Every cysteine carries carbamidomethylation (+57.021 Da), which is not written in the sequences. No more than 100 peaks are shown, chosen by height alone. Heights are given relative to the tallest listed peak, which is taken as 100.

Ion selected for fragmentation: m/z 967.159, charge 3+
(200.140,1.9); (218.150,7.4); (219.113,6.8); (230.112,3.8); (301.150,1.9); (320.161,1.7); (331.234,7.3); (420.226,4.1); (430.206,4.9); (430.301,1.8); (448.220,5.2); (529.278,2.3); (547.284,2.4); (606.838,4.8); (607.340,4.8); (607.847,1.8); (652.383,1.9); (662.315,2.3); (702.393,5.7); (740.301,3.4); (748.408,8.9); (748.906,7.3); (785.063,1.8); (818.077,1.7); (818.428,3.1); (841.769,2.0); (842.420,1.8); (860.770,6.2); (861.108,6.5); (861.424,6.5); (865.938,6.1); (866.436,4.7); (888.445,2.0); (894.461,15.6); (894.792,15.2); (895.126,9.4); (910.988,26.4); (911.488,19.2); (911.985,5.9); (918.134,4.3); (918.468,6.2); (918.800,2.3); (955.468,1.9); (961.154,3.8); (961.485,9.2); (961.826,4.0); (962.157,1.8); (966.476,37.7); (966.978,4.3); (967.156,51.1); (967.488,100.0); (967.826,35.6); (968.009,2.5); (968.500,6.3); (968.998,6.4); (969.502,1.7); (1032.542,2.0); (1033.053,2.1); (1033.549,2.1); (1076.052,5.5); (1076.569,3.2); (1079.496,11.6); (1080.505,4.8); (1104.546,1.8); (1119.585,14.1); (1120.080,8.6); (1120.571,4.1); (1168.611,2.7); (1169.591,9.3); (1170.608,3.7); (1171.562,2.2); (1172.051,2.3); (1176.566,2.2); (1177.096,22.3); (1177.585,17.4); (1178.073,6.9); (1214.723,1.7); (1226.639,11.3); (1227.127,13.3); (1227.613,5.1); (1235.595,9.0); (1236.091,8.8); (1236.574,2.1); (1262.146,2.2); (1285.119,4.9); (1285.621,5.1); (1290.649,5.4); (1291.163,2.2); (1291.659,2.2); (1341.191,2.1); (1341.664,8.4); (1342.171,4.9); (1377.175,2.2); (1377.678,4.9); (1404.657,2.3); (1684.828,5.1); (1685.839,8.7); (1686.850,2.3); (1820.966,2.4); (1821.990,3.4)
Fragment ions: {"200.14": "y2-H2O", "218.15": "y2", "219.11": "b2", "230.11": "int. ATG", "301.15": "int. ATGA", "320.16": "b3", "331.23": "y3", "420.23": "a5", "430.21": "b5-H2O", "430.30": "y4", "448.22": "b5", "529.28": "b6-H2O", "547.28": "b6", "662.32": "b7", "740.30": "int. PPQCEQ", "748.41": "y13++", "748.91": "y13++ iso1", "860.77": "y24+++", "861.11": "y24+++ iso1", "865.94": "b17++", "866.44": "b17++ iso1", "894.46": "y25+++", "894.79": "y25+++ iso1", "895.13": "y25+++ iso2", "910.99": "y16++", "911.49": "y16++ iso1", "911.99": "y16++ iso2", "918.13": "y26+++", "918.47": "y26+++ iso1", "918.80": "y26+++ iso2", "961.15": "precursor-H2O+++", "961.49": "precursor-NH3+++", "961.83": "precursor-NH3+++ iso1", "962.16": "precursor-NH3+++ iso2", "967.16": "precursor+++", "967.49": "precursor+++ iso1", "967.83": "precursor+++ iso2", "1032.54": "y18++", "1076.05": "y19++", "1079.50": "b11", "1080.51": "b11 iso1", "1119.59": "y20++", "1120.08": "y20++ iso1", "1169.59": "y10", "1171.56": "b22++", "1176.57": "b12", "1177.10": "y21++", "1226.64": "y22++", "1235.60": "b23++", "1236.09": "b23++ iso1", "1262.15": "y23++", "1285.12": "b24++", "1285.62": "b24++ iso1", "1290.65": "y24++", "1341.19": "y25++", "1341.66": "b25++", "1342.17": "b25++ iso1", "1377.18": "b26++", "1377.68": "b26++ iso1", "1404.66": "b14", "1820.97": "y16"}
Peptide candidates:
1. FATGAVDSSKDPIDVARPPQCEQVLAK 99%
Modifications: only the fixed ones; Share of listed intensity explained: 75%; Bonds covered: 18 of 26; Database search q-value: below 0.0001; From protein: Penicillin-binding transpeptidase (Partial match) (FRAAL1281, Q0RR79); Protein's organism: Frankia alni; Precursor neutral mass: 2898.455 Da; Order taken from the database: K10-D11, I13-D14, V15-R17, P18-E22

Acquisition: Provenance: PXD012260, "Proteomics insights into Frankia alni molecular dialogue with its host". Organism(s): Frankia alni ACN14a. Recorded for this sample: strain: ACN14a. Digestion enzyme: trypsin. Which instrument? Q Exactive.